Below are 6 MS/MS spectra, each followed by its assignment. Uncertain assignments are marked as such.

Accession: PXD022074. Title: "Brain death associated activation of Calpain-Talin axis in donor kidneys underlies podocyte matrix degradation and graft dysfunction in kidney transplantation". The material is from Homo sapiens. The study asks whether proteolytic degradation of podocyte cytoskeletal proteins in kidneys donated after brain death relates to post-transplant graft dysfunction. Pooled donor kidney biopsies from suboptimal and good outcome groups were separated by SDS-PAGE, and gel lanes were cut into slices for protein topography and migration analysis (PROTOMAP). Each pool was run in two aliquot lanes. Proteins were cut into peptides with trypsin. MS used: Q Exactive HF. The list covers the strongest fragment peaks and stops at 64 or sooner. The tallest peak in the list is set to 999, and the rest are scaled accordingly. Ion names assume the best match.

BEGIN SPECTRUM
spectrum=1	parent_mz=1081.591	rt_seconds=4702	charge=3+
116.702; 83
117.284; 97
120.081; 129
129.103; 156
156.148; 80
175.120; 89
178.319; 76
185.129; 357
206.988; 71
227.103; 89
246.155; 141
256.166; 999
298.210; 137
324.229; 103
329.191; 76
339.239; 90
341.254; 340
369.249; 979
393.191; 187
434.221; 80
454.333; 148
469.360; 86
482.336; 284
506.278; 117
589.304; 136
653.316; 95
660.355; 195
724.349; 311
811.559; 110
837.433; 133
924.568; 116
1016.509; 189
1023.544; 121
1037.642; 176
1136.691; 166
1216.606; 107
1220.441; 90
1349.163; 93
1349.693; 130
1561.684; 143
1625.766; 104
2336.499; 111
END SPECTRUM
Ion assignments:
b3: 256.166
b4: 369.249
b2: 185.129
a4: 341.254
y6: 724.349
b5: 482.336
y6-CH4SO: 660.355
y3: 393.191
y2: 246.155
y7: 837.433
Imm-F: 120.081
y4: 506.278
y11-CH4SO: 1216.606
LLP internal: 324.229
y5: 653.316
PLK internal: 339.239
PE internal: 227.103
y1: 175.120
y3-CH4SO: 329.191
Rank 1: LAALLPEPLKVIFLVNSGSEANELAM(+15.99)LM(+15.99)AR, probability 90%
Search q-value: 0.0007
Measured neutral mass: 3241.751 Da

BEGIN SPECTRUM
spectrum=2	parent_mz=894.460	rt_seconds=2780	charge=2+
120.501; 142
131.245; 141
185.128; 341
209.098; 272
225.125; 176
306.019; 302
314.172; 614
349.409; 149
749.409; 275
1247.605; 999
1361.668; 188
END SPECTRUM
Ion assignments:
y10: 1247.605
b3: 314.172
b2: 185.128
y5: 749.409
y11: 1361.668
Rank 1: AIEINPDSAQPYKWR, probability 90%
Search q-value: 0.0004
Measured neutral mass: 1786.905 Da

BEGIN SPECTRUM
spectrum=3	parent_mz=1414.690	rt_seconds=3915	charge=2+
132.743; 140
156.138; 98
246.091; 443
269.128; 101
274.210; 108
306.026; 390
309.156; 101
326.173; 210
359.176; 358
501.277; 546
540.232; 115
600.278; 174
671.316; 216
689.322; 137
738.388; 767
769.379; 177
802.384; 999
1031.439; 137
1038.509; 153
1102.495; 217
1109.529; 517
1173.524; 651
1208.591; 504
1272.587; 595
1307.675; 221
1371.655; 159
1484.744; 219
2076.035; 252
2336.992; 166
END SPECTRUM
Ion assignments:
y7: 802.384
y7-CH4SO: 738.388
y11: 1173.524
y12: 1272.587
y4: 501.277
y11-CH4SO: 1109.529
y12-CH4SO: 1208.591
b2: 246.091
b3: 359.176
y20-CH4SO: 2076.035
y14: 1484.744
y10: 1102.495
b7-H2O: 671.316
b6-H2O: 600.278
y13: 1371.655
y9: 1031.439
b7: 689.322
Rank 1: NMITGTAPLDGC(+57.02)ILVVAANDGPM(+15.99)PQTR, probability 90%
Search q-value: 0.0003
Measured neutral mass: 2827.365 Da

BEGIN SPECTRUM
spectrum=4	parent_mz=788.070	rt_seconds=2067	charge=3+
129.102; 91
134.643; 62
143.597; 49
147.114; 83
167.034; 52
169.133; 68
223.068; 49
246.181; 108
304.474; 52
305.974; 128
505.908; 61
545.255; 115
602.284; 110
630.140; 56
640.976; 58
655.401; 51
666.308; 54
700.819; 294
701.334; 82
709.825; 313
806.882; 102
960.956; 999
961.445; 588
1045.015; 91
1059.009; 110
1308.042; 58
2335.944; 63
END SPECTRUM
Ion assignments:
b18^2: 960.956
b13^2: 709.825
b13-H2O^2: 700.819
b10^2: 545.255
b20^2: 1059.009
b6: 602.284
y2: 246.181
b15^2: 806.882
y1-H2O: 129.102
y1: 147.114
b12^2: 666.308
Rank 1: AGTRTDSREDEISPPPPNPVVK, probability 90%
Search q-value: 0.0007
Measured neutral mass: 2361.188 Da

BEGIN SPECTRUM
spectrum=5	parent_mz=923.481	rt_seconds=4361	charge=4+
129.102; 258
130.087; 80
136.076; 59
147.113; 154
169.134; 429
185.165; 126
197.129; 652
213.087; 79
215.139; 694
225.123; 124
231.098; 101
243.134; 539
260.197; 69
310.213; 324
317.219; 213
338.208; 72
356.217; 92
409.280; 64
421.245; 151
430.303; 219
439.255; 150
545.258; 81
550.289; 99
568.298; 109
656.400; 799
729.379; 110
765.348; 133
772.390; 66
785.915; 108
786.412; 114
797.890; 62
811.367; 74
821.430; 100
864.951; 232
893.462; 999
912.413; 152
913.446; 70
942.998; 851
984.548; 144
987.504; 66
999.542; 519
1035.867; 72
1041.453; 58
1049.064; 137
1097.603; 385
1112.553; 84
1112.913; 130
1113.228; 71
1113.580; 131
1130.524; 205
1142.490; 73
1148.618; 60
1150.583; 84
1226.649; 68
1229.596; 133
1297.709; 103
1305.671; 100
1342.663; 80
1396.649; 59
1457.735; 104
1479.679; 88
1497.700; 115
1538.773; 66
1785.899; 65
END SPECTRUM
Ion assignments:
y17^2: 893.462
y18^2: 942.998
y6: 656.400
a2: 215.139
PV internal: 197.129
b2: 243.134
y19^2: 999.542
PV-CO internal: 169.134
y21^2: 1097.603
PVI internal: 310.213
y1-H2O: 129.102
y16^2: 864.951
y4: 430.303
y3: 317.219
y1: 147.113
b4-H2O: 439.255
y9: 984.548
y20^2: 1049.064
y10: 1113.580
b2-H2O: 225.123
b13: 1497.700
y14^2 isotope: 786.412
y13^2: 729.379
b5-H2O: 568.298
y14^2: 785.915
y13: 1457.735
y12: 1297.709
TE internal: 231.098
y15^2: 821.430
y25^2: 1305.671
b3: 356.217
b13-H2O: 1479.679
y31^3: 1112.553
y1-NH3: 130.087
DP internal: 213.087
b3-H2O: 338.208
y29^3: 1035.867
y2: 260.197
b7-H2O: 772.390
y17: 1785.899
PVIV internal: 409.280
b14^2: 797.890
Imm-Y: 136.076
b12: 1396.649
Rank 1: ELLTEFGYKGEETPVIVGSALC(+57.02)ALEGRDPELGLK, probability 99%
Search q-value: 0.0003
Measured neutral mass: 3689.895 Da

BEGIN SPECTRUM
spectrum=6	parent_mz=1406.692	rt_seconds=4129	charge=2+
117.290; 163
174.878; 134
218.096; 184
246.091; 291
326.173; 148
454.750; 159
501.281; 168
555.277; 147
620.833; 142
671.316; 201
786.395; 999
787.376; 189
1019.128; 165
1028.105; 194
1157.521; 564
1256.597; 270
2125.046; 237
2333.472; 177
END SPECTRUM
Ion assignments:
b8: 786.395
y11: 1157.521
b2: 246.091
y12: 1256.597
b7-H2O: 671.316
a2: 218.096
y4: 501.281
PLD internal: 326.173
Rank 1: NMITGTAPLDGC(+57.02)ILVVAANDGPMPQTR, probability 60%
Measured neutral mass: 2811.369 Da